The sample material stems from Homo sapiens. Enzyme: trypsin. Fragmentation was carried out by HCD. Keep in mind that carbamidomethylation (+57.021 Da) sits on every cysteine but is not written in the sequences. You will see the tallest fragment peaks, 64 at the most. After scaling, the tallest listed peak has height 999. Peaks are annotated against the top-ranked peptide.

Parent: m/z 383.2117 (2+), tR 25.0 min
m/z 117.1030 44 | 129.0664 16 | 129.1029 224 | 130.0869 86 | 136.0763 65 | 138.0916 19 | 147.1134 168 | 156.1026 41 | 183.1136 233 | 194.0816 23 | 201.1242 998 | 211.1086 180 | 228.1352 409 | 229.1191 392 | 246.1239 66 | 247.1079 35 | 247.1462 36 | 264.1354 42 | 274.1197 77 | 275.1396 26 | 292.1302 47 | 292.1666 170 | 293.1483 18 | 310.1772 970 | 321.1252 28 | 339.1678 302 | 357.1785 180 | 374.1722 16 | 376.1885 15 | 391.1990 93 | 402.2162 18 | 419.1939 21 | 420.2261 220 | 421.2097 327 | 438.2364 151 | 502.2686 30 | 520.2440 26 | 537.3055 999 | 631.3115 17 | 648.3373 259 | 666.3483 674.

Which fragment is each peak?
{"147.1134": "y1", "310.1772": "y2", "438.2364": "y3", "537.3055": "y4", "666.3483": "y5", "229.1191": "b2", "129.1029": "y1-H2O", "130.0869": "y1-NH3", "292.1666": "y2-H2O", "293.1483": "y2-NH3", "420.2261": "y3-H2O", "421.2097": "y3-NH3", "648.3373": "y5-H2O", "211.1086": "b2-H2O", "201.1242": "a2", "228.1352": "internal VQ", "264.1354": "internal QY-CO", "292.1302": "internal QY", "339.1678": "internal EVQ-H2O", "357.1785": "internal EVQ", "391.1990": "internal VQY", "520.2440": "internal EVQY", "136.0763": "imm. Y"}

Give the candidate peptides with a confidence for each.
VEVQYK, 99%

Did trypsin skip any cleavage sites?
Count: 0.